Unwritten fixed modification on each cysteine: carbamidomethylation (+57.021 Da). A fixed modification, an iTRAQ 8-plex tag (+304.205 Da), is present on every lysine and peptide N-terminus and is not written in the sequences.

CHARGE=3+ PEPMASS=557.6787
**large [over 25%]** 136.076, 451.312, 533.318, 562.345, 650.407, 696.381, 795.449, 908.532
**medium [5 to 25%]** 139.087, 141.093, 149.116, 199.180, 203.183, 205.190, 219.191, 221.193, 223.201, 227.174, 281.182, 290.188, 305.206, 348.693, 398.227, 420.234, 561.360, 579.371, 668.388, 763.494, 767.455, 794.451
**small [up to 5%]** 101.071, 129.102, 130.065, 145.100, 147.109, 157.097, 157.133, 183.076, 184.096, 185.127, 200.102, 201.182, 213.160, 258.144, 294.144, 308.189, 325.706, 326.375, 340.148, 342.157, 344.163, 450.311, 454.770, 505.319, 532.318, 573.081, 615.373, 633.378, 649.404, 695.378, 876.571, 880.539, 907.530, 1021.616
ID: DLYVLLAQK, probability 99%
Chemical formula: C64[13C]14H131N17[15N]2O20
Mass error: -5.1 ppm
Matched intensity: 74%
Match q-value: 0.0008
Measured neutral mass: 1670.014 Da
Order not fixed by the main ion series: none
What each peak is:
ion	m/z
y1+	451.312
y2+	579.371
y2++	290.188
y3+	650.407
y3++	325.706
y4+	763.494
y5+	876.571
b1+	420.234
b2+	533.318
b3+	696.381
b4+	795.449
b5+	908.532
b6+	1021.616
y2-H2O+	561.360
y2-NH3+	562.345
y3-NH3+	633.378
a2+	505.319
a3+	668.388
a4+	767.455
a5+	880.539
internal LA-CO	157.133
internal LA	185.127
internal LL-CO	199.180
internal AQ	200.102
internal LL	227.174
Imm-Q	101.071
Imm-Y	136.076

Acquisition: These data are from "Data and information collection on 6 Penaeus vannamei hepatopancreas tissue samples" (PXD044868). The sample was prepared from Penaeus vannamei. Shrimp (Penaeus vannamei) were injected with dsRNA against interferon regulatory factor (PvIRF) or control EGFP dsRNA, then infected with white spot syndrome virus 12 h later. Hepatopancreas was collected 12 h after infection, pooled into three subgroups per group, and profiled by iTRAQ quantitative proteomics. Recorded for this sample: material: hepatopancreas; treatment: white spot syndrome virus infection; time: 12 h post infection. Protease: trypsin. MS/MS acquired on Q Exactive HF.